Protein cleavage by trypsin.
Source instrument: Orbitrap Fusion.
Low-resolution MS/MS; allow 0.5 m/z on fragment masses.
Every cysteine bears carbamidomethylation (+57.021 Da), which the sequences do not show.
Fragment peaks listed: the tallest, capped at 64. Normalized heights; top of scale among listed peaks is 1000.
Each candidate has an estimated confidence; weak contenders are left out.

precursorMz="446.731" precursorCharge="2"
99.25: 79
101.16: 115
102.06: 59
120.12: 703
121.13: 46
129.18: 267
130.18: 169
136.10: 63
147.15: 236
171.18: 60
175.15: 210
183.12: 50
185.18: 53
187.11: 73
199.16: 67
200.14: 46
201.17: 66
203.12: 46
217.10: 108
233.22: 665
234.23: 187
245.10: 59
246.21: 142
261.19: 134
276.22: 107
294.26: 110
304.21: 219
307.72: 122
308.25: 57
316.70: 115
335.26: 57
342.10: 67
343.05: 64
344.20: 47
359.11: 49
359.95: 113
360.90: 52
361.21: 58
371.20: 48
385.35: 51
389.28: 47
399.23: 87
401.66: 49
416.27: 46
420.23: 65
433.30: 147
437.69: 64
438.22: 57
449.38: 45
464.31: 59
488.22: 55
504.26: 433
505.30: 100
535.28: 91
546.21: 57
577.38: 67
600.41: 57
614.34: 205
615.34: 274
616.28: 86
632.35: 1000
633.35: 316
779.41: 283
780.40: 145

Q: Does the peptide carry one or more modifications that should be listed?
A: No, none.

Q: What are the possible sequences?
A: LFQAEER [very strong, 99%]

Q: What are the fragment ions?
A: immonium F 120.12, y1 175.15, a2 233.22, b2 261.19, y2 304.21, y5-H2O 2+ 307.72, y5 2+ 316.70, a3 361.21, b3-H2O 371.20, b3 389.28, y3-NH3 416.27, y3 433.30, y4 504.26, y4 13C 505.30, y5-H2O 614.34, y5-NH3 615.34, y5-NH3 13C 616.28, y5 632.35, y5 13C 633.35, y6 779.41, y6 13C 780.40

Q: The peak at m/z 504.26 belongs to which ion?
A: m/z 504.26 is assigned as y4, that is, the last 4 residues (AEER), charge 1+.

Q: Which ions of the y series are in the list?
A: y1, y2, y3, y4, y5 and y6.

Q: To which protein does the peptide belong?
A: IMP biosynthesis enzyme PurP domain protein (Nmar_0770, A9A5F5), residues 117 to 123.

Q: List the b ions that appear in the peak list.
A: b2 and b3.